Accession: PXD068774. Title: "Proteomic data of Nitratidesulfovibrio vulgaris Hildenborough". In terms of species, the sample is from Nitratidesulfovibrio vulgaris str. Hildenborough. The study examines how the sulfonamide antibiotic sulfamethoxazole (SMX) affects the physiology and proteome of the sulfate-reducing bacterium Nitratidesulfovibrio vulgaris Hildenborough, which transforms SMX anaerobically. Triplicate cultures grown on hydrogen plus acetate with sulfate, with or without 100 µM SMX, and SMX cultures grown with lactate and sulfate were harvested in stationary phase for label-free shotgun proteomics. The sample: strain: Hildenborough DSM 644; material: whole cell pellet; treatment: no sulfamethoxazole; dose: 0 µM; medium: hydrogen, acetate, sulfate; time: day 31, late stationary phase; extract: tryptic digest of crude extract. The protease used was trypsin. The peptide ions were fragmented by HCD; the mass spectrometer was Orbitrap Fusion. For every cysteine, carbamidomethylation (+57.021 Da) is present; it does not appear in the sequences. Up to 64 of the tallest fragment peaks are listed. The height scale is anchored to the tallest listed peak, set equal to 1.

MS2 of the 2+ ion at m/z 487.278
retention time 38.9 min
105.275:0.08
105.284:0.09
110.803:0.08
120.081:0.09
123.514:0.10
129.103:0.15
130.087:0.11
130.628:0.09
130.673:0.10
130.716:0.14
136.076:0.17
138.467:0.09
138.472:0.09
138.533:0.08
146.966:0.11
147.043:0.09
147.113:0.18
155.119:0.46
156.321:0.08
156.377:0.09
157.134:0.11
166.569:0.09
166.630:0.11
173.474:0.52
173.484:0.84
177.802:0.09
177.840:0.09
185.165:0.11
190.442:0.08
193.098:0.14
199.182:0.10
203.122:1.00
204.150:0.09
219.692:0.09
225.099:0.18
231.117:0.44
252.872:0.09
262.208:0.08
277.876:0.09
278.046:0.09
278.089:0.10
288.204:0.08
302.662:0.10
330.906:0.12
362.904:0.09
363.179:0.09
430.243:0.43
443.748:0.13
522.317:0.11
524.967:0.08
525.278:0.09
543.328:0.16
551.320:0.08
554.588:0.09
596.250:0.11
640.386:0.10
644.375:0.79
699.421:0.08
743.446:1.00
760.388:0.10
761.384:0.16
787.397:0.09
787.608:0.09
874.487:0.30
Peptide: VMVTLGPTR 0.99
Modifications: none
Calculated mass: 972.5426 Da
Matched intensity: 36%
Neutral mass: 972.541 Da
Order taken from the database: G6-R9
Annotated peaks: 743.446 (y7) | 203.122 (a2) | 644.375 (y6) | 231.117 (b2) | 430.243 (y4) | 874.487 (y8) | 543.328 (y5)